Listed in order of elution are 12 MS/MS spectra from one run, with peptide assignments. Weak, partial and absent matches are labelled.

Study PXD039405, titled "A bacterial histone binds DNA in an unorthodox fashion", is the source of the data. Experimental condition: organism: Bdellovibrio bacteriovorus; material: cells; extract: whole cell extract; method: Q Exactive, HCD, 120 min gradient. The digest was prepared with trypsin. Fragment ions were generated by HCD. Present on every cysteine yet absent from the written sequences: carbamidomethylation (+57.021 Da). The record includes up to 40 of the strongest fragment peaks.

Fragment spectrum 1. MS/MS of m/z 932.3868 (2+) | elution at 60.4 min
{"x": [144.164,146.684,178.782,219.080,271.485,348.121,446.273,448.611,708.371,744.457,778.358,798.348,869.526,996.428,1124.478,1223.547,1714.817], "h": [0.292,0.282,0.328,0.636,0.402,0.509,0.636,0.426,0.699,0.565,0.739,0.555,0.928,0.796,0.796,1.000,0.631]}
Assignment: M(+15.99)AEQTYQAM(+15.99)GCDGLTR, 0.90
Modified residues: oxidation on M1 and oxidation on M9
Calculated monoisotopic mass: 1862.7597 Da
Bonds covered: 6 of 15
Protein match: D-alanine--D-alanine ligase (ddl, Q6MQ94)
Species: Bdellovibrio bacteriovorus
Measured neutral mass: 1862.759 Da
Labelled peaks: {"219.080": "b2+", "348.121": "b3+", "446.273": "y4+", "778.358": "y7+", "996.428": "y9+", "1124.478": "y10+", "1223.547": "y11-CH4SO+"}

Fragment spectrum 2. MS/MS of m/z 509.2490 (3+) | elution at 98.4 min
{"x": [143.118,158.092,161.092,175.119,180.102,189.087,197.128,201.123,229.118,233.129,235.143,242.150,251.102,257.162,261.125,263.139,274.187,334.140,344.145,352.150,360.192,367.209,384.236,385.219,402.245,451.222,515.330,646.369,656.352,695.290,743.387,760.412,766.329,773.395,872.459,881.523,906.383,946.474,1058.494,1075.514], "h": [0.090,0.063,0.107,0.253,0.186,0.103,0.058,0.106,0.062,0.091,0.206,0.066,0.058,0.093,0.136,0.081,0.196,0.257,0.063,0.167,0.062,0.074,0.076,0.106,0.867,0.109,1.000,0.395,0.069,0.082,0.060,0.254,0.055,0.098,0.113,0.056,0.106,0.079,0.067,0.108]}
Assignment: TSYVEDANMLQVR, 0.99
Modified residues: none
Calculated monoisotopic mass: 1524.7242 Da
Bonds covered: 11 of 12
Protein match: Large ribosomal subunit protein bL35 (rpmI, Q6MMK4)
Species: Bdellovibrio bacteriovorus
Measured neutral mass: 1524.725 Da
Labelled peaks: {"158.092": "y1-NH3+", "161.092": "a2+", "175.119": "y1+", "189.087": "b2+", "201.123": "VE-CO internal", "229.118": "VE internal", "235.143": "YV-CO internal", "242.150": "LQ internal", "251.102": "SY internal", "257.162": "y2-NH3+", "263.139": "YV internal", "274.187": "y2+", "334.140": "b3-H2O+", "344.145": "VED internal", "352.150": "b3+", "384.236": "y3-H2O+", "385.219": "y3-NH3+", "402.245": "y3+", "451.222": "b4+", "515.330": "y4+", "646.369": "y5+", "695.290": "b6+", "743.387": "y6-NH3+", "760.412": "y6+", "766.329": "b7+", "946.474": "y8+", "1058.494": "y9-NH3+", "1075.514": "y9+"}

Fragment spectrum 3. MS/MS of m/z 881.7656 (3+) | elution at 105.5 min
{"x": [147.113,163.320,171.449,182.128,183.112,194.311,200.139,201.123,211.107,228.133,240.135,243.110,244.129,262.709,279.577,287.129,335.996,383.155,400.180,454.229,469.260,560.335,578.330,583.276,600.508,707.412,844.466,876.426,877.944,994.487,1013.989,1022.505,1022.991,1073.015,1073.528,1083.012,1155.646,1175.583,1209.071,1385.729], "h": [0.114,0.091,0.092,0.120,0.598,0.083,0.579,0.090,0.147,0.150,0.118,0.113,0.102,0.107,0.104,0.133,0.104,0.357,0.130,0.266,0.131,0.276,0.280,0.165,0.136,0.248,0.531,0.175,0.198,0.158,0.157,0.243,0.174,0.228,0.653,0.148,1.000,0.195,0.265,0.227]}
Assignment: QVDGVTGTMNQQNDPTLHFGLGSVK, 0.90
Modified residues: none
Calculated monoisotopic mass: 2642.2759 Da
Bonds covered: 10 of 24
Protein match: Rhs family protein (rhs, Q6MQX4)
Species: Bdellovibrio bacteriovorus
Measured neutral mass: 2642.275 Da
Labelled peaks: {"147.113": "y1+", "183.112": "VT-H2O internal", "200.139": "a2+", "201.123": "VT internal", "211.107": "b2-NH3+", "228.133": "b2+", "243.110": "NQ internal", "244.129": "GSV internal", "383.155": "b4-NH3+", "400.180": "b4+", "560.335": "y6+", "578.330": "y11++", "583.276": "b6-NH3+", "707.412": "y7+", "844.466": "y8+", "877.944": "y16++", "1013.989": "y19-NH3++", "1022.505": "y19++", "1073.015": "y20++", "1155.646": "y11+"}

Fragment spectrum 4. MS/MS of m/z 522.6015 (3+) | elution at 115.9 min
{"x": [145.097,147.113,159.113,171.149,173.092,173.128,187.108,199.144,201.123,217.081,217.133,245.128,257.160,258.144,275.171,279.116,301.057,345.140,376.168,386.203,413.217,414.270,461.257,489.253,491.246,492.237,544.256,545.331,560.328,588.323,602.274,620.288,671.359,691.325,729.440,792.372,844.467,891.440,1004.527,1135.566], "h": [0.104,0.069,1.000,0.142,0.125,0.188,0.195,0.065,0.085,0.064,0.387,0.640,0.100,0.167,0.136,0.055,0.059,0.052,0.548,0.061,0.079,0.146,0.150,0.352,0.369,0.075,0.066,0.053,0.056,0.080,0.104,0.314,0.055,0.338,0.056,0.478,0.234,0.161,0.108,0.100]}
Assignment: SVPFMLVTAESEQK, 0.99
Modified residues: none
Calculated monoisotopic mass: 1564.7807 Da
Bonds covered: 10 of 13
Protein match: Response regulator (B9G79_09925, A0A1Z3N8R7)
Species: Bdellovibrio bacteriovorus
Measured neutral mass: 1564.783 Da
Labelled peaks: {"145.097": "TA-CO internal", "147.113": "y1+", "159.113": "a2+", "173.092": "TA internal", "173.128": "VT-CO internal", "187.108": "b2+", "201.123": "VT internal", "217.081": "ES internal", "217.133": "PF-CO internal", "245.128": "PF internal", "257.160": "y2-H2O+", "258.144": "y2-NH3+", "275.171": "y2+", "279.116": "FM internal", "345.140": "SEQ internal", "376.168": "PFM internal", "386.203": "y3-H2O+", "413.217": "b4-H2O+", "489.253": "PFML internal", "491.246": "y4+", "544.256": "b5-H2O+", "588.323": "PFMLV internal", "602.274": "y5-H2O+", "620.288": "y5+", "691.325": "y6+", "792.372": "y7+", "891.440": "y8+", "1004.527": "y9+", "1135.566": "y10+"}

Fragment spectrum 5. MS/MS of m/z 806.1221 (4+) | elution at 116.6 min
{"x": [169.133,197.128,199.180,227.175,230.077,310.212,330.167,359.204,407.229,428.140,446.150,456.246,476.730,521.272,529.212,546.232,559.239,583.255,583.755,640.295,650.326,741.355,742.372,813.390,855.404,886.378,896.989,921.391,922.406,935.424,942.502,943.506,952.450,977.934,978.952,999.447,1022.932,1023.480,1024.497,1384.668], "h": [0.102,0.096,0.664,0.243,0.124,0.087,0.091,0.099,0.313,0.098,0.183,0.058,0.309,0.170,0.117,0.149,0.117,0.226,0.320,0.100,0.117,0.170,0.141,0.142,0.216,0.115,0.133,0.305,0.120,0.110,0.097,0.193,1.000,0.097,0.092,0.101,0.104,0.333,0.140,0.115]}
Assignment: ILNDSEIIDFADHHSGTMAMAPNGYNPYK, 0.50 / ILNDSEIIDFADHHAGTM(+15.99)AMAPNGYNPYK, 0.25 / ILNDSEIIDFADHHAGTMAM(+15.99)APNGYNPYK, 0.15
Measured neutral mass: 3220.459 Da
Labelled peaks for the leading candidate: {"199.180": "a2+", "227.175": "b2+", "230.077": "ND internal", "330.167": "SEI internal", "407.229": "y3+", "446.150": "NDSE internal", "456.246": "b4+", "476.730": "y8++", "521.272": "y4+", "546.232": "PNGYN internal", "741.355": "y6+", "855.404": "y7+", "935.424": "y8-NH3+", "952.450": "y8+", "1022.932": "y19-NH3++", "1023.480": "y9+"}

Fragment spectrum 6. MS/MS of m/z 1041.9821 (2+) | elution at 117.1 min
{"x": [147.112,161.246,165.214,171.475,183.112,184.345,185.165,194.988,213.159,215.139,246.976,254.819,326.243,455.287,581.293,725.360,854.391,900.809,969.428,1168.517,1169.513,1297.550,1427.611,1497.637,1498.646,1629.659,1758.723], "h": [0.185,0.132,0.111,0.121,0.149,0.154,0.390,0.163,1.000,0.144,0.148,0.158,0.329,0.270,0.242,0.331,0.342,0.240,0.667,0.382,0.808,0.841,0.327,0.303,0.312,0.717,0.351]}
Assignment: VLLEMAEEAQDEGSFSEAK, 0.99
Modified residues: none
Calculated monoisotopic mass: 2081.9463 Da
Bonds covered: 11 of 18
Protein match: Peptide chain release factor 2 (prfB, A0A1Z3N9J7)
Species: Bdellovibrio bacteriovorus
Measured neutral mass: 2081.950 Da
Labelled peaks: {"147.112": "y1+", "185.165": "a2+", "213.159": "b2+", "326.243": "b3+", "455.287": "b4+", "581.293": "y5+", "725.360": "y7+", "854.391": "y8+", "969.428": "y9+", "1168.517": "y11+", "1297.550": "y12+", "1497.637": "y14+", "1498.646": "y14+ M+1"}

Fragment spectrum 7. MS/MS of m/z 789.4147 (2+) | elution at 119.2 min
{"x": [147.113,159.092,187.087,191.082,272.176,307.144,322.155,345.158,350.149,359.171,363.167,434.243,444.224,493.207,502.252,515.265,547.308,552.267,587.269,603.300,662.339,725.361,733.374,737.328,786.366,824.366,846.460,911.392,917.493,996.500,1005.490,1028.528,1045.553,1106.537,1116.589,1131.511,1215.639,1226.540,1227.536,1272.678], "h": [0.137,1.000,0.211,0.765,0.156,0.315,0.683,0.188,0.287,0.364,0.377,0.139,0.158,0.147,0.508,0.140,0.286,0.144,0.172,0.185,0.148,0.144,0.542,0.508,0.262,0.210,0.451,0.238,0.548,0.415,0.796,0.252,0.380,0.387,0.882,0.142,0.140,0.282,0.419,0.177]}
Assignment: GTFGVAQAIADSEAIK, 0.99
Modified residues: none
Calculated monoisotopic mass: 1576.8097 Da
Bonds covered: 10 of 15
Protein match: Phosphoglycerate kinase (pgk, P62410)
Species: Bdellovibrio bacteriovorus
Measured neutral mass: 1576.815 Da
Labelled peaks: {"147.113": "y1+", "345.158": "b4-H2O+", "363.167": "b4+", "444.224": "b5-H2O+", "515.265": "b6-H2O+", "547.308": "y5+", "662.339": "y6+", "733.374": "y7+", "846.460": "y8+", "917.493": "y9+", "1028.528": "y10-NH3+", "1045.553": "y10+", "1116.589": "y11+", "1272.678": "y13+"}
Probable second peptide in the scan: YWSDLSSPFADCK [z=2] - y2+ 307.144, b2+ 350.149, y4+ 493.207, y6+ 737.328, y7+ 824.366, y8+ 911.392, y11+ 1226.540

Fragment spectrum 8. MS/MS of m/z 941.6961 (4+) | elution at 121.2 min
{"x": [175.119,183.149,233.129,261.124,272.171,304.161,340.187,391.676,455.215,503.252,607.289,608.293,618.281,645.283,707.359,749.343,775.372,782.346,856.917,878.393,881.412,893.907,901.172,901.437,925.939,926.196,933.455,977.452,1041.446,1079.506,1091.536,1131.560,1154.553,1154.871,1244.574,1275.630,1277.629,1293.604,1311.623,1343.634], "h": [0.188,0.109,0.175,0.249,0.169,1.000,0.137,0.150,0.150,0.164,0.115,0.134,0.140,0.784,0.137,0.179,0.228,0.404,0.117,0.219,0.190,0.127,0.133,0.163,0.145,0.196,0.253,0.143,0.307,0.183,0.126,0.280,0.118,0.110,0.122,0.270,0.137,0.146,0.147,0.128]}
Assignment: YPLEDGSGFLVVATTRPETM(+15.99)LGDSAVCVHPEDER, 0.90
Modified residues: oxidation on M20
Calculated monoisotopic mass: 3762.7505 Da
Bonds covered: 12 of 33
Protein match: Valine--tRNA ligase (valS, Q6MQK8)
Species: Bdellovibrio bacteriovorus
Measured neutral mass: 3762.755 Da
Labelled peaks: {"175.119": "y1+", "233.129": "a2+", "261.124": "b2+", "304.161": "y2+", "340.187": "PLE internal", "391.676": "y6++", "455.215": "PLED internal", "503.252": "b4+", "618.281": "b5+", "645.283": "y5+", "782.346": "y6+", "881.412": "y7+", "933.455": "y25+++", "1041.446": "y8+", "1079.506": "b10+", "1293.604": "y23++"}

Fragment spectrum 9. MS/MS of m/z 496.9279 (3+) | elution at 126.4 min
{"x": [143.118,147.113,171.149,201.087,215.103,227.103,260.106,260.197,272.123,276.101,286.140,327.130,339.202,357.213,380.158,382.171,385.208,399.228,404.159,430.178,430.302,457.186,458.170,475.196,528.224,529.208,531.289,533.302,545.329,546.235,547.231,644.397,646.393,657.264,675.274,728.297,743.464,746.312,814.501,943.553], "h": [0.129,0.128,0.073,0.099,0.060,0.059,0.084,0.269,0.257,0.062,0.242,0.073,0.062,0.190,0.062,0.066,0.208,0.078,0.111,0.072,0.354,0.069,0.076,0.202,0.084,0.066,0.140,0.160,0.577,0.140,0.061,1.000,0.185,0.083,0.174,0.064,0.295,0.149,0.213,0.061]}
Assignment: SGMQAAEAVVDGLIK, 0.99
Modified residues: none
Calculated monoisotopic mass: 1487.7654 Da
Bonds covered: 11 of 14
Protein match: Electron transfer flavoprotein-ubiquinone oxidoreductase (B9G79_13825, A0A1Z3NAT1)
Species: Bdellovibrio bacteriovorus
Measured neutral mass: 1487.762 Da
Labelled peaks: {"147.113": "y1+", "201.087": "AE internal", "215.103": "VD internal", "260.106": "MQ internal", "260.197": "y2+", "272.123": "AAE internal", "276.101": "b3+", "286.140": "DGL internal", "385.208": "AVVD internal", "404.159": "b4+", "430.302": "y4+", "457.186": "b5-H2O+", "458.170": "b5-NH3+", "475.196": "b5+", "528.224": "b6-H2O+", "529.208": "b6-NH3+", "545.329": "y5+", "546.235": "b6+", "644.397": "y6+", "657.264": "b7-H2O+", "675.274": "b7+", "728.297": "b8-H2O+", "743.464": "y7+", "746.312": "b8+", "814.501": "y8+"}

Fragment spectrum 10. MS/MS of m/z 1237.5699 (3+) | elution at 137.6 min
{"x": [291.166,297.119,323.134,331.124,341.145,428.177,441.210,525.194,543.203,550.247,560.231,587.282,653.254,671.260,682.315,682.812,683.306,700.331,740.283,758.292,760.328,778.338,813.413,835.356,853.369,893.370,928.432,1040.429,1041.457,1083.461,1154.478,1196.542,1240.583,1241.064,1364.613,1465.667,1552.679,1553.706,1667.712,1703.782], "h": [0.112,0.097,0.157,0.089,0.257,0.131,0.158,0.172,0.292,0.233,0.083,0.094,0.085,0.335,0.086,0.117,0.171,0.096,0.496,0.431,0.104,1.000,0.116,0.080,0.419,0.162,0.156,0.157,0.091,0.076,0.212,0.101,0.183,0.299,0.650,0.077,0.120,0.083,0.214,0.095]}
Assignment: QTQSDQSIETLPTGGQSTAIDSTPLNFDPMGSDSGK, 0.90
Modified residues: none
Calculated monoisotopic mass: 3709.6901 Da
Bonds covered: 13 of 35
Protein match: Peptidoglycan-associated lipoprotein (pal, A0A1Z3NBG7)
Species: Bdellovibrio bacteriovorus
Measured neutral mass: 3709.688 Da
Labelled peaks: {"291.166": "y3+", "331.124": "QSD internal", "341.145": "y7++", "428.177": "b4-NH3+", "441.210": "PTGGQ internal", "543.203": "b5-NH3+", "550.247": "y6+", "560.231": "b5+", "587.282": "PLNFD internal", "671.260": "b6-NH3+", "682.812": "y13++", "758.292": "b7-NH3+", "760.328": "y8-H2O+", "778.338": "y8+", "893.370": "y9+", "1040.429": "y10+", "1154.478": "y11+", "1240.583": "y25++", "1364.613": "y13+", "1465.667": "y14+", "1552.679": "y15+", "1667.712": "y16+"}

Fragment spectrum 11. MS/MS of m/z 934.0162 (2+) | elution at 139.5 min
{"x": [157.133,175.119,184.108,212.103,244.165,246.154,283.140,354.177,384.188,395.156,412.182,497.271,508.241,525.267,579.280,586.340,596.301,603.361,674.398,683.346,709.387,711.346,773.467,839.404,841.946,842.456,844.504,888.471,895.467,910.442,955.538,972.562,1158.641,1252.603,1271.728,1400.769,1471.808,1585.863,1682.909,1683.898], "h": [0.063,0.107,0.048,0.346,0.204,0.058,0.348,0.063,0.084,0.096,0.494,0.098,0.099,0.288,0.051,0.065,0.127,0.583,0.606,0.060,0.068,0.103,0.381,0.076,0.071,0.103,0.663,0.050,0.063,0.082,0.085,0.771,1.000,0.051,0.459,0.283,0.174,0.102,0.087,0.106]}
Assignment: ALPNAELWQAVAPFLAR, 0.99
Modified residues: none
Calculated monoisotopic mass: 1866.0152 Da
Bonds covered: 12 of 16
Protein match: Glutamate--tRNA ligase (gltX, Q6MKR6)
Species: Bdellovibrio bacteriovorus
Measured neutral mass: 1866.018 Da
Labelled peaks: {"157.133": "a2+", "175.119": "y1+", "184.108": "PN-CO internal", "212.103": "PN internal", "246.154": "y2+", "283.140": "PNA internal", "412.182": "PNAE internal", "525.267": "PNAEL internal", "579.280": "b6-NH3+", "586.340": "y5-NH3+", "596.301": "b6+", "603.361": "y5+", "674.398": "y6+", "709.387": "b7+", "711.346": "PNAELW internal", "773.467": "y7+", "844.504": "y8+", "895.467": "b8+", "955.538": "y9-NH3+", "972.562": "y9+", "1158.641": "y10+", "1271.728": "y11+", "1400.769": "y12+", "1471.808": "y13+", "1682.909": "y15+", "1683.898": "y15+ M+1"}

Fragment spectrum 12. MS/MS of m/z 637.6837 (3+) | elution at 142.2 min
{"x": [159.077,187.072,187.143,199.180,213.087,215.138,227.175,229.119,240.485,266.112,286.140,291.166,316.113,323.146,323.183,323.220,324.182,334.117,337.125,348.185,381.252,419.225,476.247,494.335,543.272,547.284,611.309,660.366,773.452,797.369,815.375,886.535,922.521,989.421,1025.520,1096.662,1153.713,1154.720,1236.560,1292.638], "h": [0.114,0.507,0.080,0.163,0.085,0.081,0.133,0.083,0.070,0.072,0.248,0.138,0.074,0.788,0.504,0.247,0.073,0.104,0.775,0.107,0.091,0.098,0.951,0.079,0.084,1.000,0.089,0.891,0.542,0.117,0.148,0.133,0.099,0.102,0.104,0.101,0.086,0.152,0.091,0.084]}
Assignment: DAVETLEGPLLILAGAGSGK, 0.99
Modified residues: none
Calculated monoisotopic mass: 1910.0361 Da
Bonds covered: 11 of 19
Measured neutral mass: 1910.029 Da
Labelled peaks: {"159.077": "a2+", "187.072": "b2+", "187.143": "TL-CO internal", "199.180": "LL-CO internal", "215.138": "TL internal", "227.175": "LL internal", "229.119": "VE internal", "286.140": "b3+", "291.166": "y3+", "348.185": "y4+", "381.252": "GPLL internal", "419.225": "y5+", "476.247": "y6+", "547.284": "y7+", "611.309": "b6-H2O+", "660.366": "y8+", "773.452": "y9+", "797.369": "b8-H2O+", "815.375": "b8+", "886.535": "y10+", "1025.520": "b10+", "1096.662": "y12+"}